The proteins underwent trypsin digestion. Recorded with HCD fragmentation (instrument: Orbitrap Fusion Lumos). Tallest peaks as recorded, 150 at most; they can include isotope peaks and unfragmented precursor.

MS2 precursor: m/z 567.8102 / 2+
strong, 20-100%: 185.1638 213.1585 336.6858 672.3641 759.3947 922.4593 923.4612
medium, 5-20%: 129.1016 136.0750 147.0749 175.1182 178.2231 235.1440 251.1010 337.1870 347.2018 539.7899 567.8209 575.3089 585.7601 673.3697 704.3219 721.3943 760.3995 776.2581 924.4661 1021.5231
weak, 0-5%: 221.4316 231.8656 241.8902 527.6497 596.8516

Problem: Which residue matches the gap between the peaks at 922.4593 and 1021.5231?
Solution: A difference of 99.0638 is observed; it matches valine (V), residue mass 99.0684.

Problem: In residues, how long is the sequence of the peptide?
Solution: Peptide length = 10 residues.

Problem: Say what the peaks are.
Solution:
175.1182,y1
347.2018,y3
575.3089,y5
672.3641,y6
336.6858,y6(2+)
759.3947,y7
922.4593,y8
1021.5231,y9
213.1585,b2
185.1638,a2
251.1010,internal-YS
136.0750,imm Y
337.1870,y6(2+) iso1
673.3697,y6 iso1
760.3995,y7 iso1
923.4612,y8 iso1
924.4661,y8 iso2

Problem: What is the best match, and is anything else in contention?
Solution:
- IVYSPLDATR, probability 0.99

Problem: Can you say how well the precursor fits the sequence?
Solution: Theoretical m/z = 567.8113, thus error = -2.0 ppm.

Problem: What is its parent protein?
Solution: Hydrogenase expression/formation protein HypD (MSMEI_2218, I7FIS4), residues 114 to 123.

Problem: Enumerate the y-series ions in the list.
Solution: y1, y3, y5, y6, y7, y8 and y9.